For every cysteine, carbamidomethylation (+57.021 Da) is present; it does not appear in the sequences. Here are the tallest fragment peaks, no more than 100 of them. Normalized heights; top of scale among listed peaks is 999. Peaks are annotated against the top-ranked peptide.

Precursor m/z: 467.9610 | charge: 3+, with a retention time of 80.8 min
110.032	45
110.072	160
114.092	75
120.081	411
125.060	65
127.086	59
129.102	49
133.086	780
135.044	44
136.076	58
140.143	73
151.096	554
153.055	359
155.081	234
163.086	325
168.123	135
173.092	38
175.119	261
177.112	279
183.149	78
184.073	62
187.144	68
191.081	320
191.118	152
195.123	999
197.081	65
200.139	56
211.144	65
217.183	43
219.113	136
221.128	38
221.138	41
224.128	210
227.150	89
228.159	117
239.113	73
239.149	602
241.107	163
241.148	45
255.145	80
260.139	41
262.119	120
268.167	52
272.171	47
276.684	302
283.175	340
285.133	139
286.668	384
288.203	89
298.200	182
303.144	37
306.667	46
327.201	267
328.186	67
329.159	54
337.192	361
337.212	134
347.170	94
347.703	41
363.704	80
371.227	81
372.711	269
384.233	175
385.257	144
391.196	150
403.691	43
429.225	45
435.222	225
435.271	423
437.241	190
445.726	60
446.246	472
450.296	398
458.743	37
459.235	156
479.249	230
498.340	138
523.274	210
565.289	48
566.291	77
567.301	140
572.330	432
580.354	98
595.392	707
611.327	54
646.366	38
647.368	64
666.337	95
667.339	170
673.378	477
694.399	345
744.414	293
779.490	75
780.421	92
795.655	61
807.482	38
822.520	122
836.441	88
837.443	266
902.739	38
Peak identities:
* 175.119 = y1
* 272.171 = y2
* 385.257 = y3
* 498.340 = y4
* 595.392 = y5
* 298.200 = y5++
* 822.520 = y7
* 384.233 = b3
* 241.148 = b4++
* 580.354 = b5
* 694.399 = b6
* 347.703 = b6++
* 807.482 = b7
* 255.145 = y2-NH3
* 127.086 = b2-NH3++
* 779.490 = a7
Rank 1: IRNPVNLPLLPR, 0.90
Modified residues: none
Molecular formula: C64H112N20O15
Error: -0.3 ppm
Backbone bonds with an ion: 9 of 11
Residues whose order the peaks leave open: I1-N3

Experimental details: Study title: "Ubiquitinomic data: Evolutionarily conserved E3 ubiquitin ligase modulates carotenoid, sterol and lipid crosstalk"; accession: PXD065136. In terms of species, the sample is from Phaffia rhodozyma. Conditions of this sample: strain: CBS 6938; material: cells; time: 12 h culture; extract: K-ε-GG ubiquitin remnant peptide enrichment. The protease here was trypsin. Acquisition: HCD on Q Exactive HF-X.